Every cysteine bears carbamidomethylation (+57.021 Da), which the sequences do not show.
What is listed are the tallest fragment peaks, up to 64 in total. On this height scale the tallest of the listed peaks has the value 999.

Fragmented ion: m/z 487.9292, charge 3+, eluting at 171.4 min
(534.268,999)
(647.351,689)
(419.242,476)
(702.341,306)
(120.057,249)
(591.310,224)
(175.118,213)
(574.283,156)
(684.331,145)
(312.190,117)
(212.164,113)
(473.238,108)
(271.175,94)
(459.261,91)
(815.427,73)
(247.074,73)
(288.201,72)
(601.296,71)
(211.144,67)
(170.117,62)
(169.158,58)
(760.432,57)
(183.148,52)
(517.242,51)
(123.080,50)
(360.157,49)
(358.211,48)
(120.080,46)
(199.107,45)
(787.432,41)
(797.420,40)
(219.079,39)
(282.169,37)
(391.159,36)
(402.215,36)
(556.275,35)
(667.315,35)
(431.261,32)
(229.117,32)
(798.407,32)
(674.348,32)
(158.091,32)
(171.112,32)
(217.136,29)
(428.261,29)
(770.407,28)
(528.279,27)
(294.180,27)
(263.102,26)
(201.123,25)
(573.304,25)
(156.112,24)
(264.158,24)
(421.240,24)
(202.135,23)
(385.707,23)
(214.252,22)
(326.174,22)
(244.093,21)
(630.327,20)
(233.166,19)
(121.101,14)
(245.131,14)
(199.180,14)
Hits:
#1 TPLFDQIIDMLR 99%
PTMs: none; Calculated monoisotopic mass: 1460.7697 Da; Precursor error: -2.7 ppm; Share of listed intensity explained: 80%; Source protein: Delta-1-pyrroline-5-carboxylate synthase (ALDH18A1, P54886); Taxon: Homo sapiens; Neutral mass: 1460.766 Da; Residues whose order the peaks leave open: T1-P2
Peak identities:
(534.268,999) y4
(647.351,689) y5
(419.242,476) y3
(702.341,306) b6
(120.057,249) ?
(591.310,224) ?
(175.118,213) y1
(574.283,156) b5
(684.331,145) b6-18
(312.190,117) b3
(212.164,113) ?
(473.238,108) int(PLFD)
(271.175,94) y2-17
(459.261,91) b4
(815.427,73) b7
(247.074,73) int(DM)
(288.201,72) y2
(601.296,71) int(PLFDQ)
(211.144,67) int(PL)
(170.117,62) ?
(169.158,58) ?
(760.432,57) y6
(183.148,52) int(PL-28)
(517.242,51) y4-17
(123.080,50) ?
(360.157,49) int(IDM)
(358.211,48) int(PLF)
(120.080,46) immonium F
(199.107,45) b2
(787.432,41) a7
(797.420,40) b7-18
(219.079,39) int(DM-28)
(282.169,37) ?
(391.159,36) int(FDQ)
(402.215,36) y3-17
(556.275,35) b5-18
(667.315,35) ?
(431.261,32) a4
(229.117,32) int(ID)
(798.407,32) b7-17
(674.348,32) a6
(158.091,32) y1-17
(171.112,32) a2
(217.136,29) int(ML-28)
(428.261,29) ?
(770.407,28) ?
(528.279,27) ?
(294.180,27) b3-18
(263.102,26) int(FD)
(201.123,25) int(ID-28)
(573.304,25) ?
(156.112,24) ?
(264.158,24) ?
(421.240,24) ?
(202.135,23) ?
(385.707,23) ?
(214.252,22) ?
(326.174,22) ?
(244.093,21) int(DQ)
(630.327,20) y5-17
(233.166,19) ?
(121.101,14) ?
(245.131,14) int(ML)
(199.180,14) ?

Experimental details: Species of origin: Homo sapiens. The protein sample was treated with trypsin for digestion. Spectra were acquired by HCD fragmentation.